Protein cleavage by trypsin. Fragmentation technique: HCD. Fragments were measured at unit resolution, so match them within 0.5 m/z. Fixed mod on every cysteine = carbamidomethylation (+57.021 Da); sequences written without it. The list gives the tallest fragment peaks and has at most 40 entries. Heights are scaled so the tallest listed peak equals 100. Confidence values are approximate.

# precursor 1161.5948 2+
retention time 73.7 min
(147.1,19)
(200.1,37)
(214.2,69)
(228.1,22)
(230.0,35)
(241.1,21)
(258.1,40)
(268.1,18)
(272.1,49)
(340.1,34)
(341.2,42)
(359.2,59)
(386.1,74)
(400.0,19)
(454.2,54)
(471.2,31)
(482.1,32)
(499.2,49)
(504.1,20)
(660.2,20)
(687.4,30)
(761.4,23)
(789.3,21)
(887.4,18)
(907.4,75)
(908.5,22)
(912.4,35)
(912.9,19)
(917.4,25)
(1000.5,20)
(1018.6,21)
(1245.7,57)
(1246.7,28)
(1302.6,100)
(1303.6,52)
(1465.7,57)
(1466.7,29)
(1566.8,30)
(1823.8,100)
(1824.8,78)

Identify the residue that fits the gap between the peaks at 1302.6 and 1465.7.
Difference 163.1, in line with tyrosine (Y) (residue mass 163.1).

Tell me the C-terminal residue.
Lysine, K.

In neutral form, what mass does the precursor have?
That works out to 2321.175 Da: (m/z − 1.00728) × 2.

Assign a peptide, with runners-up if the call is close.
GDVNIPCTYGPLQGYTQVLVK
Confidence: firm, 99%

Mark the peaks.
147.1 y1 | 359.2 y3 | 687.4 y6 | 907.4 y8 | 1245.7 y11 | 1302.6 y12 | 1465.7 y13 | 1566.8 y14 | 1823.8 y16 | 912.4 y16^2 | 272.1 b3 | 386.1 b4 | 499.2 b5 | 228.1 y2-18 | 341.2 y3-18 | 1018.6 y9-17 | 482.1 b5-17 | 471.2 a5 | 908.5 y8+i | 1246.7 y11+i | 1303.6 y12+i | 1466.7 y13+i | 1824.8 y16+i

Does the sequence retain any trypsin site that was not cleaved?
The peptide contains none.

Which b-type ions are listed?
b3, b4 and b5.

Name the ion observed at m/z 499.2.
The identity of the m/z 499.2 peak is b5: the first 5 residues (GDVNI), charge 1+.

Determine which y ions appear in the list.
y1, y3, y6, y8, y11, y12, y13, y14 and y16.